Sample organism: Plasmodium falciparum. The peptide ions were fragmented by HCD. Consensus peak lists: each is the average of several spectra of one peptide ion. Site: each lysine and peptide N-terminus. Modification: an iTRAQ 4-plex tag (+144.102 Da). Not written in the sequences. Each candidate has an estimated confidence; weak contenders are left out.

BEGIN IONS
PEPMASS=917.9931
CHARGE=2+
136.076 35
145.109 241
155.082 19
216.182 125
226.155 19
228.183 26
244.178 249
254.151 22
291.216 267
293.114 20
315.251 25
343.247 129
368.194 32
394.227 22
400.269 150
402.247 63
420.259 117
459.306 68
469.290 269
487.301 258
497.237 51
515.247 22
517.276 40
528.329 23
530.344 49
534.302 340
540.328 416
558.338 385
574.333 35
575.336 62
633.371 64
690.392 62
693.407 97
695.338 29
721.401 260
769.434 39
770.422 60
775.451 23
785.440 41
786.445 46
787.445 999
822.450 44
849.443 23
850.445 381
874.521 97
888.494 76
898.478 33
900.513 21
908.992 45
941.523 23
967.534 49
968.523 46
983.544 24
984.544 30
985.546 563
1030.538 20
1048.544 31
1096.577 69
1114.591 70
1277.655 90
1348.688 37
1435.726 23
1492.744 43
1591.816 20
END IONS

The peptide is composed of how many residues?
Residues: 15.

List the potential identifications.
  VVGSAYEPTPGVNEK (99%)

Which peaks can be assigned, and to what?
| m/z | ion |
|---|---|
| 136.076 | imm(Y) |
| 145.109 | whole tag |
| 155.082 | internal PG |
| 216.182 | a1 |
| 244.178 | b1 |
| 254.151 | internal PGV |
| 291.216 | y1 |
| 293.114 | internal YE |
| 315.251 | a2 |
| 343.247 | b2 |
| 368.194 | internal PGVN |
| 400.269 | b3 |
| 402.247 | y2-H2O |
| 420.259 | y2 |
| 459.306 | a4 |
| 469.290 | b4-H2O |
| 487.301 | b4 |
| 497.237 | internal PGVNE |
| 517.276 | y3-NH3 |
| 530.344 | a5 |
| 534.302 | y3 |
| 540.328 | b5-H2O |
| 558.338 | b5 |
| 633.371 | y4 |
| 690.392 | y5 |
| 693.407 | a6 |
| 721.401 | b6 |
| 769.434 | y6-H2O |
| 770.422 | y6-NH3 |
| 787.445 | y6 |
| 822.450 | a7 |
| 850.445 | b7 |
| 888.494 | y7 |
| 908.992 | p-H2O^2+ |
| 967.534 | y8-H2O |
| 968.523 | y8-NH3 |
| 985.546 | y8 |
| 1030.538 | b9-H2O |
| 1048.544 | b9 |
| 1096.577 | y9-H2O |
| 1114.591 | y9 |
| 1277.655 | y10 |
| 1348.688 | y11 |
| 1435.726 | y12 |
| 1492.744 | y13 |
| 1591.816 | y14 |

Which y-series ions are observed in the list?
y1, y2, y3, y4, y5, y6, y7, y8, y9, y10, y11, y12, y13 and y14.

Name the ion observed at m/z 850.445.
The signal at m/z 850.445 corresponds to b7, namely the first 7 residues (VVGSAYE), charge 1+.

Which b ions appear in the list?
b1, b2, b3, b4, b5, b6, b7 and b9.